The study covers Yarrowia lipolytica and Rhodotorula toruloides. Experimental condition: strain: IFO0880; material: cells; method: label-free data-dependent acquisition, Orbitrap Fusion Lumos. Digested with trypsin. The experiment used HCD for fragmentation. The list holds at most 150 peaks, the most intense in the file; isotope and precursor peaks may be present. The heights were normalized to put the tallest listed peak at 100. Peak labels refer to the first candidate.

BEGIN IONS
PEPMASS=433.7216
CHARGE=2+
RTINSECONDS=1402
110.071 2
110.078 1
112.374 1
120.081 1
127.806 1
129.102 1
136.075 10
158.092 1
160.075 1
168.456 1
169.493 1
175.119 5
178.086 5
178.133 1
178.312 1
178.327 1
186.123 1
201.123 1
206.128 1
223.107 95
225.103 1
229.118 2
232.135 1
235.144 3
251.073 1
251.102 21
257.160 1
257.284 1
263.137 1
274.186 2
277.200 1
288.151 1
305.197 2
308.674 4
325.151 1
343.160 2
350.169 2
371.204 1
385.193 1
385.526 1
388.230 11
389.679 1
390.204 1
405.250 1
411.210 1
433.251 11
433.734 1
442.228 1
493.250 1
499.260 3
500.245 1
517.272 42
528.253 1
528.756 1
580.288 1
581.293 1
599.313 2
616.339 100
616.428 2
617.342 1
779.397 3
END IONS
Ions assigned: y1 +R 175.12, y2 +V 274.19, y3 +N 388.23, y4 +E 517.27, y5 +V 616.34, y5^2 308.67, y6 +Y 779.40, y6^2 390.20, b2 +SY 251.10, b3 +V 350.17, y1-NH3 158.09, y2-NH3 257.16, y3-NH3 371.20, y4-H2O 499.26, y4-NH3 500.25, y5-NH3 599.31, a2 223.11, internal VE-CO 201.12, internal VE 229.12, internal YV-CO 235.14, internal YV 263.14, internal VEN-H2O 325.15, internal VEN 343.16, internal VENV 442.23, Imm-Y 136.08, y5 13C 617.34
First choice: SYVENVR, near certain, 99%
Mods: none
Monoisotopic mass: 865.4294 Da
Precursor error: -0.8 ppm
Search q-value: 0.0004
Measured neutral mass: 865.429 Da